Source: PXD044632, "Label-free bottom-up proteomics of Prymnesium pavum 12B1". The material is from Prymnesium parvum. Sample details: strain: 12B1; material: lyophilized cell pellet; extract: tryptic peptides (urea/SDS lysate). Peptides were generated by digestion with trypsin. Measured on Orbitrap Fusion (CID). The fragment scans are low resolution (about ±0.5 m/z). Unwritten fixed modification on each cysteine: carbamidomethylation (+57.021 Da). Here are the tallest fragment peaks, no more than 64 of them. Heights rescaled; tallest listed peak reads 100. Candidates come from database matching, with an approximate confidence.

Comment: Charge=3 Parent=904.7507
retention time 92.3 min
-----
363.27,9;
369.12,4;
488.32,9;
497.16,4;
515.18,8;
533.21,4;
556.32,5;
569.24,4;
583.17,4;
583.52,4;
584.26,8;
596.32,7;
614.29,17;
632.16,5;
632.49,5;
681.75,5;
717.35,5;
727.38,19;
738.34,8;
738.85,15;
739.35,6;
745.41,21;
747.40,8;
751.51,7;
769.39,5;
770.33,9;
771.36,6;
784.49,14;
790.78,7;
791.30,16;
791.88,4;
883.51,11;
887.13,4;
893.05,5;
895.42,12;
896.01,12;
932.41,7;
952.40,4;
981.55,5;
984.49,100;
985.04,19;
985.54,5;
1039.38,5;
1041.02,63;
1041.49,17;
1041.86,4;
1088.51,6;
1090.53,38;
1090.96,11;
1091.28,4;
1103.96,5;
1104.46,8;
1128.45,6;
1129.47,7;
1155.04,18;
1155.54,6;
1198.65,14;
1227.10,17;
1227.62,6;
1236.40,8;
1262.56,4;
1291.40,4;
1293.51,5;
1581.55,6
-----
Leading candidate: MGAGSEVLPDETVISDVM(+15.99)GDRFENK (confidence 90%)
Mods: oxidation on M18 | Calculated mass: 2711.2418 Da | Mass error: -4.3 ppm | Bonds covered: 9 of 24 | Source protein: Uncharacterized protein (AB1Y20_013876, A0AB34IHR0) | Location: 74-98 | Taxon: Prymnesium parvum | Neutral mass: 2711.230 Da
Fragment matches:
-----
363.27,9 ?;
369.12,4 ?;
488.32,9 ?;
497.16,4 ?;
515.18,8 b6-H2O;
533.21,4 b6;
556.32,5 y9^2+;
569.24,4 ?;
583.17,4 ?;
583.52,4 ?;
584.26,8 ?;
596.32,7 ?;
614.29,17 b7-H2O;
632.16,5 b7;
632.49,5 ?;
681.75,5 ?;
717.35,5 a8;
727.38,19 b8-H2O or y19^3+;
738.34,8 ?;
738.85,15 ?;
739.35,6 ?;
745.41,21 b8;
747.40,8 ?;
751.51,7 ?;
769.39,5 ?;
770.33,9 y20^3+;
771.36,6 ?;
784.49,14 ?;
790.78,7 ?;
791.30,16 y6-NH3;
791.88,4 ?;
883.51,11 ?;
887.13,4 ?;
893.05,5 ?;
895.42,12 ?;
896.01,12 ?;
932.41,7 ?;
952.40,4 ?;
981.55,5 ?;
984.49,100 y17^2+;
985.04,19 ?;
985.54,5 ?;
1039.38,5 ?;
1041.02,63 y18^2+;
1041.49,17 ?;
1041.86,4 ?;
1088.51,6 b21^2+;
1090.53,38 y19^2+;
1090.96,11 ?;
1091.28,4 ?;
1103.96,5 ?;
1104.46,8 ?;
1128.45,6 ?;
1129.47,7 ?;
1155.04,18 y20^2+;
1155.54,6 ?;
1198.65,14 y21^2+;
1227.10,17 ?;
1227.62,6 ?;
1236.40,8 ?;
1262.56,4 y23^2+;
1291.40,4 y24^2+;
1293.51,5 ?;
1581.55,6 ?
-----